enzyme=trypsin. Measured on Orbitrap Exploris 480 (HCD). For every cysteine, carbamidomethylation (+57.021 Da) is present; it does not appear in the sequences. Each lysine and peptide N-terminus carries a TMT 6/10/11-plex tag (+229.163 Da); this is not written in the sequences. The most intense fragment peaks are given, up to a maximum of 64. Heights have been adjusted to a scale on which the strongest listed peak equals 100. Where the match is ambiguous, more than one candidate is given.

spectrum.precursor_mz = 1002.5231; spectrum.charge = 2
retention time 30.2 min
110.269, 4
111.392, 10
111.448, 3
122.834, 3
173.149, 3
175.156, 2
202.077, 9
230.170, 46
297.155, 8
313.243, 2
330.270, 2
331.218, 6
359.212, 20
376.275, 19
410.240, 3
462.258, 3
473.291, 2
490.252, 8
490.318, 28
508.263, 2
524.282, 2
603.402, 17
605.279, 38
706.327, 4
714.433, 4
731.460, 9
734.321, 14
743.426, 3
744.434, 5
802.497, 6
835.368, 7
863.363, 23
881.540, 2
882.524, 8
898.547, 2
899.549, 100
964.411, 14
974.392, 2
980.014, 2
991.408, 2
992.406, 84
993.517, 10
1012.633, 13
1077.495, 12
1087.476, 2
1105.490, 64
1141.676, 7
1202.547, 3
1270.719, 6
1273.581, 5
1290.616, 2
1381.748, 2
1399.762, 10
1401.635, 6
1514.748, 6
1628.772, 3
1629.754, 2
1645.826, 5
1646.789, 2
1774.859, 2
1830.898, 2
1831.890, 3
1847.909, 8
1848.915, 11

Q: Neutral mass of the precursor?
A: Multiplying (m/z − 1.00728) by 2 gives a neutral mass of 2003.032 Da.

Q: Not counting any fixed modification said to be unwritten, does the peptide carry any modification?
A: No reportable modification.

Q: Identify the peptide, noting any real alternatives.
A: EMDEEEIPAQINK
Est. probability: 99%

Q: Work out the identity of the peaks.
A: 376.275 [y1] | 490.318 [y2] | 603.402 [y3] | 731.460 [y4] | 802.497 [y5] | 899.549 [y6] | 1012.633 [y7] | 1141.676 [y8] | 1270.719 [y9] | 1399.762 [y10] | 1645.826 [y12] | 359.212 [b1] | 490.252 [b2] | 605.279 [b3] | 734.321 [b4] | 863.363 [b5] | 992.406 [b6] | 1105.490 [b7] | 1202.547 [b8] | 1273.581 [b9] | 1401.635 [b10] | 1628.772 [b12] | 473.291 [y2-NH3] | 714.433 [y4-NH3] | 882.524 [y6-NH3] | 1381.748 [y10-H2O] | 974.392 [b6-H2O] | 1087.476 [b7-H2O] | 331.218 [a1] | 462.258 [a2] | 706.327 [a4] | 835.368 [a5] | 964.411 [a6] | 1077.495 [a7] | 993.517 [parent-H2O++] | 297.155 [internal-PAQ] | 410.240 [internal-IPAQ] | 524.282 [internal-PAQIN] | 230.170 [cleaved tag]

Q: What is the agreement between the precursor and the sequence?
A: Since the calculated m/z is 1002.5216, the error works out to +1.5 ppm.

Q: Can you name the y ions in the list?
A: y1, y2, y3, y4, y5, y6, y7, y8, y9, y10 and y12.

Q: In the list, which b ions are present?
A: b1, b2, b3, b4, b5, b6, b7, b8, b9, b10 and b12.

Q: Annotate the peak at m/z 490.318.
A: The peak at m/z 490.318 is assigned to y2, which represents the last 2 residues (NK), charge 1+.